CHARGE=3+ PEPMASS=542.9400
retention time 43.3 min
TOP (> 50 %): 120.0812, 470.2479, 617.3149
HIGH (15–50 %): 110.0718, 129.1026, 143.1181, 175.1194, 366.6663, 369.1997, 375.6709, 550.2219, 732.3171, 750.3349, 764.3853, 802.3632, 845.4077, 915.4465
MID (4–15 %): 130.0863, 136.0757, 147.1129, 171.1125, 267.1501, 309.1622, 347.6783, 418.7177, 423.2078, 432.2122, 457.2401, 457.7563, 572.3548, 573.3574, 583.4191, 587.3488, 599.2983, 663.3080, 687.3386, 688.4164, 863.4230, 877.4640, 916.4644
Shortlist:
#1 GSMHHLSLFFTGHR [confident]
Calculated monoisotopic mass: 1625.7885 Da; Precursor mass error: +5.9 ppm; Intensity explained: 69%; Bonds covered: 8 of 13; Protein match: Regulator of G-protein signaling 3 (RGS3, P49796); Species: Homo sapiens; Measured neutral mass: 1625.798 Da; Order not fixed by the main ion series: G1-H5, G12-H13
Peak annotations:
110.07: imm. H
120.08: imm. F
175.12: y1
309.16: y5(2+)
366.67: b7-H2O(2+)
369.20: y3
375.67: b7(2+)
423.21: b8-H2O(2+)
432.21: b8(2+)
470.25: y4
550.22: b5
599.30: y5-H2O
617.31: y5
663.31: b6
732.32: b7-H2O
750.33: b7
764.39: y6
845.41: b8-H2O
863.42: b8
877.46: y7

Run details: The analysed material came from Homo sapiens. Ions fragmented via HCD.